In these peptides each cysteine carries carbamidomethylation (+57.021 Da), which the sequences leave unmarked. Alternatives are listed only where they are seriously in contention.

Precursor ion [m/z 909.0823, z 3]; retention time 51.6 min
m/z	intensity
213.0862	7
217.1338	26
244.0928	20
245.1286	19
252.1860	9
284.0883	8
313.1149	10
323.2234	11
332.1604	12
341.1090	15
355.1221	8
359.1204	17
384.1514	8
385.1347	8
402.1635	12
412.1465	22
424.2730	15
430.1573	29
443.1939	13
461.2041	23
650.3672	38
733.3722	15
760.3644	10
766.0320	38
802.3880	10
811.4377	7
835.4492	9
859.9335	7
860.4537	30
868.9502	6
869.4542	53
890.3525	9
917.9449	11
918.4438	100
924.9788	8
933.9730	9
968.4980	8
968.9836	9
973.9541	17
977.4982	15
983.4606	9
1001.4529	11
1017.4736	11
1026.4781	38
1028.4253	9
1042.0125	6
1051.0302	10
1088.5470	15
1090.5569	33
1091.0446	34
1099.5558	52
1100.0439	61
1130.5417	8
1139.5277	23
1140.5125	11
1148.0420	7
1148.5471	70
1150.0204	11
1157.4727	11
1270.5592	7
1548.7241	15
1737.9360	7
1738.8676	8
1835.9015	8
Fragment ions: y17++ 918.4438, y21++ 1148.5471, y17-H3PO4++ 869.4542, y21-H3PO4++ 1099.5558, y6 650.3672, y19++ 1026.4781, b5 430.1573, internal PF-CO 217.1338, y21-H2O++ 1139.5277, internal PFSE 461.2041, b5-H2O 412.1465, b3 244.0928, internal PF 245.1286, b4 359.1204, y18-H2O++ 973.9541, y4 424.2730, b4-H2O 341.1090, y19-H3PO4++ 977.4982, a5 402.1635, internal PFS 332.1604, y19-H2O++ 1017.4736, y9 1001.4529, y3 323.2234, y20-H3PO4++ 1051.0302, y18-H3PO4++ 933.9730, y2 252.1860, b9 890.3525
ID: GEGDAPFSEPGTTSTQR[Label:13C(6)]PSS[Phospho]PETATK[Label:2H(4)] - moderate; or GEGDAPFSEPGTTSTQR[Label:13C(6)]PS[Phospho]SPETATK[Label:2H(4)] - very weak
The doubt is over which residue is modified.
Protein's organism: Homo sapiens; Measured neutral mass: 2724.225 Da

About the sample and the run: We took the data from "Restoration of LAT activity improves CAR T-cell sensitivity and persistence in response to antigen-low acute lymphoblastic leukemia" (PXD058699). Origin (species): Homo sapiens. The sample: strain: Jurkat (CD22BBz CAR clone) co-incubated with NALM6; material: cells; time: 15 min co-incubation; extract: phosphopeptides (TiO2 and Fe-NTA enrichment); fraction: high pH fraction 6. Enzymatic digestion was performed using trypsin. Instrument: Q Exactive HF-X (fragmentation by HCD).